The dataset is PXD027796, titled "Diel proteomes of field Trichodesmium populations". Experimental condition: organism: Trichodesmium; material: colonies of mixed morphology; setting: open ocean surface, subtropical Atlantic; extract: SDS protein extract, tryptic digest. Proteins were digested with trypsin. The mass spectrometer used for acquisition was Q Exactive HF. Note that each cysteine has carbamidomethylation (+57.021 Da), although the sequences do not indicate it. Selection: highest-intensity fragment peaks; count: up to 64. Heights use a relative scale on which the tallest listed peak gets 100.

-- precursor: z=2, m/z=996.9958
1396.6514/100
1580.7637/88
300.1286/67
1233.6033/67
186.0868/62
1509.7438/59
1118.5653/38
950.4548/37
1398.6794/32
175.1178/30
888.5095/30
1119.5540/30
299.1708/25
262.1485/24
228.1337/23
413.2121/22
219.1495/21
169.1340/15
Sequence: NANIALYDDDGTLLLESR
Confidence: 0.99
Modifications: none
Elemental formula: C85H137N23O32
Monoisotopic mass: 1991.9800 Da
Explained intensity: 83%
Bond coverage: 10 of 17
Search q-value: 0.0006
Measured neutral mass: 1991.977 Da
Residues whose order the peaks leave open: N1-A2, G11-E16
Peak assignments: 1396.6514 y12, 1580.7637 y14, 300.1286 b3, 1233.6033 y11, 186.0868 b2, 1509.7438 y13, 1118.5653 y10, 175.1178 y1, 888.5095 y8, 299.1708 internal-ANI, 262.1485 y2, 228.1337 internal-NI, 413.2121 b4